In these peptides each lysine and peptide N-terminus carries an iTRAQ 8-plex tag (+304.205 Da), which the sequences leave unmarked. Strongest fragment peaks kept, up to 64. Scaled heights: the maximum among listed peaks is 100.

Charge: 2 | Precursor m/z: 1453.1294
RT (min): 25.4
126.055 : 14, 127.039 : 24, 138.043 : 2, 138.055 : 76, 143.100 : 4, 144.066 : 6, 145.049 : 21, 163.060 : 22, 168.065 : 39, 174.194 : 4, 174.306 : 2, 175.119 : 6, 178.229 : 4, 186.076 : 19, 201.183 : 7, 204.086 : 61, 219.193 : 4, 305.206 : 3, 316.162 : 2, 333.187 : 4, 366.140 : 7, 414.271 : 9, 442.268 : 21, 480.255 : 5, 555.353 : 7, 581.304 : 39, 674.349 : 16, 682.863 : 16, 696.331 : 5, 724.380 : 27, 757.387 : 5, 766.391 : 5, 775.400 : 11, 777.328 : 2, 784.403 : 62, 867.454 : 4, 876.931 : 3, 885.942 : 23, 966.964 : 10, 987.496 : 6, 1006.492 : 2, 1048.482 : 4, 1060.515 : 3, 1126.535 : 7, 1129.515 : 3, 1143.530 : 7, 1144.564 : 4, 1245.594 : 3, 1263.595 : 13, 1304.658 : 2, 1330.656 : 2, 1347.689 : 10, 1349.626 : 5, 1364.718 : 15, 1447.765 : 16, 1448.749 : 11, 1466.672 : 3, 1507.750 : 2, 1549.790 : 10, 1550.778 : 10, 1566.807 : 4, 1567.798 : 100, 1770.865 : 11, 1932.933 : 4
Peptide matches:
#1 HLN[+1540.5285]DTFSAR, 90%
Modified residues: an N-glycan of composition HexNAc2Hex7 on N3
Calculated mass: 2904.2436 Da
Intensity explained: 64%
Backbone bonds with an ion: 7 of 8
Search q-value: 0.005
Observed mass: 2904.244 Da
Residues whose order the peaks leave open: S7-A8
Ion assignments: [(138.055, "HexNAc fragment oxonium"), (144.066, "HexNAc fragment oxonium"), (168.065, "HexNAc-2H2O oxonium"), (175.119, "y1"), (186.076, "HexNAc-H2O oxonium"), (204.086, "HexNAc oxonium"), (316.162, "y3-NH3"), (333.187, "y3"), (366.140, "HexHexNAc oxonium"), (414.271, "a1"), (442.268, "b1"), (480.255, "y4"), (555.353, "b2"), (581.304, "y5"), (682.863, "Y0 2+"), (696.331, "y6"), (784.403, "Y1 2+"), (867.454, "b5-H2O"), (885.942, "Y2 2+"), (966.964, "Y3 2+"), (1364.718, "Y0"), (1567.798, "Y1"), (1770.865, "Y2"), (1932.933, "Y3")]

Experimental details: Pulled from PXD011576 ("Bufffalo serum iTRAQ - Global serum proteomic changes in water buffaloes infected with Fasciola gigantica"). The sample was obtained from Bos taurus. Cleavage enzyme: trypsin. MS/MS on LTQ Orbitrap, fragmentation by HCD.